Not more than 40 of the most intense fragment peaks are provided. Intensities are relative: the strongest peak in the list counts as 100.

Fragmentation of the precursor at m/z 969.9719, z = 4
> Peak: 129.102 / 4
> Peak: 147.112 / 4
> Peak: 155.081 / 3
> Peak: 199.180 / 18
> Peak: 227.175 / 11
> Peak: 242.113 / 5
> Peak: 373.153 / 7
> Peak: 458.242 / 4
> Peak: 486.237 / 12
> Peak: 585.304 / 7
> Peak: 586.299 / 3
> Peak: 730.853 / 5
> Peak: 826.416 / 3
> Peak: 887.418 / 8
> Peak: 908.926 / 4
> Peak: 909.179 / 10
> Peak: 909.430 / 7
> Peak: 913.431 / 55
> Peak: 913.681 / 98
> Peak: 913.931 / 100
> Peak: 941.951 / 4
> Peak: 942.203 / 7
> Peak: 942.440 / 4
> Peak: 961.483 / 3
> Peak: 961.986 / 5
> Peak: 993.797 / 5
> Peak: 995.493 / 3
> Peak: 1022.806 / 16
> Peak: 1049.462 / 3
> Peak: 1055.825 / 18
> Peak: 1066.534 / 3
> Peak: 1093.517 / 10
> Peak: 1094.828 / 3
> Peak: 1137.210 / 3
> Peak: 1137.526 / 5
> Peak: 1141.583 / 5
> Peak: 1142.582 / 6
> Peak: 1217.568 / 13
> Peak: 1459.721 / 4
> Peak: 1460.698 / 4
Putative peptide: ILPGSMIVSSDDTVDSTIDREGKPGGTVESGNGEDLTK (toss-up)
Neutral mass: 3875.858 Da
Fragment assignments:
y1-H2O+	129.10
y1+	147.11
a2+	199.18
b2+	227.18
internal PGS	242.11
internal PGSM	373.15
internal PGSMI	486.24
internal PGSMIV	585.30
y15++	730.85
y36++++	913.43
y36++++ iso1	913.68
y36++++ iso2	913.93
y29+++	993.80
y30+++	1022.81
y10+	1049.46
y31+++	1055.83
y32+++	1093.52
y33+++	1137.21
y36+++	1217.57
y15+	1460.70

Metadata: This sample is of Homo sapiens origin. Conditions of this sample: material: primary fallopian tube epithelial cells. Digestion enzyme: trypsin. Fragmentation | HCD.